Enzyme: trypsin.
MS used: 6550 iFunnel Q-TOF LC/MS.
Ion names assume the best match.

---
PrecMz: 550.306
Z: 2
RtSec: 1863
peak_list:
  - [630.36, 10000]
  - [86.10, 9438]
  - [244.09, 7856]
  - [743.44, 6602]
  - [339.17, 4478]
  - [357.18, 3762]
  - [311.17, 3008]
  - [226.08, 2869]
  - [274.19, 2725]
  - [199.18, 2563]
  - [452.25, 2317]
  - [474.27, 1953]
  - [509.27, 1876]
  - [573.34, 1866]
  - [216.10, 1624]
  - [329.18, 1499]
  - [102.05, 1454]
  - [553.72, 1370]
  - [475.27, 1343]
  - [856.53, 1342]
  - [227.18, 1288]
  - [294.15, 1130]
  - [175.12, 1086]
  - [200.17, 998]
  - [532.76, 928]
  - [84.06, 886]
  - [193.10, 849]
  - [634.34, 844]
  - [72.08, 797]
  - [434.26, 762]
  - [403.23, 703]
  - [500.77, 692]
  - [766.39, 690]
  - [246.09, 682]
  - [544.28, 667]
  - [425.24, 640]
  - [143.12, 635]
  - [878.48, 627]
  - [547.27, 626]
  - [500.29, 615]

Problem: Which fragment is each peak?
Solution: imm. V = 72.08, imm. L/I = 86.10, a1 = 102.05, y1 = 175.12, int IL-28 = 199.18, a2 = 216.10, b2-18 = 226.08, int IL = 227.18, b2 = 244.09, y2 = 274.19, a3 = 329.18, b3-18 = 339.17, b3 = 357.18, y3 = 403.23, y4 = 474.27, b5-18 = 509.27, y5 = 573.34, y6 = 630.36, y7 = 743.44, y8 = 856.53

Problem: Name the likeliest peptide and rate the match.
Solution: ENILGVAEVR (almost certain)

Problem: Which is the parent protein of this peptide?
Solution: Translation initiation factor IF-2 (infB, A0A7L9GLA5), residues 749 to 758.

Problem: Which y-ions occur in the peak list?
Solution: y1, y2, y3, y4, y5, y6, y7 and y8.

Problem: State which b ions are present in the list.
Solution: b2 and b3.